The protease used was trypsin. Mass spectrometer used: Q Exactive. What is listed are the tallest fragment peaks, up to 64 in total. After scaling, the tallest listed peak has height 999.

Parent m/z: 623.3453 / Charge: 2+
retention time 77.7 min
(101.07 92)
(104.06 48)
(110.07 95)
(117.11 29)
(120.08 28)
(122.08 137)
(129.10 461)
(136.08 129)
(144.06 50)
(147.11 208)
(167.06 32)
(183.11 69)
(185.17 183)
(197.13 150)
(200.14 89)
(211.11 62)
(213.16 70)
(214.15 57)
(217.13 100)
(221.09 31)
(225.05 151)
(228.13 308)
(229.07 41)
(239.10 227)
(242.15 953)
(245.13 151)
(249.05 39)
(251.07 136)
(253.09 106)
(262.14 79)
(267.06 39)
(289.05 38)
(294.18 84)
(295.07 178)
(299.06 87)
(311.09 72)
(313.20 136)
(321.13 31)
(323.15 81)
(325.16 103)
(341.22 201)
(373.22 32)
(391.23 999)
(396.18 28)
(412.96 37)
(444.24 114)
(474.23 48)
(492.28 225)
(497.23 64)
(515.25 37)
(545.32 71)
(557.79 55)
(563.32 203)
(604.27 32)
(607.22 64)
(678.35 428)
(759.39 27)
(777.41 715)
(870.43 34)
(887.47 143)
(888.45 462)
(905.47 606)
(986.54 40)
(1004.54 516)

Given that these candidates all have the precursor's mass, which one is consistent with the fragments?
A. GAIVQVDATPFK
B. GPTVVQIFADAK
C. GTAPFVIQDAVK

The answer is A, GAIVQVDATPFK.

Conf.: very high
Annotation: a2 at 101.07, imm. F at 120.08, y1 at 147.11, int. IV-CO at 185.17, int. VQ-CO at 200.14, int. IV at 213.16, a3 at 214.15, int. PF-CO at 217.13, int. VQ at 228.13, b3 at 242.15, int. PF at 245.13, y2 at 294.18, b4 at 341.22, y3-H2O at 373.22, y3 at 391.23, y8-H2O 2+ at 444.24, y4 at 492.28, y5-H2O at 545.32, y5 at 563.32, y6 at 678.35, y7 at 777.41, y8-H2O at 887.47, y8-NH3 at 888.45, y8 at 905.47, y9-H2O at 986.54, y9 at 1004.54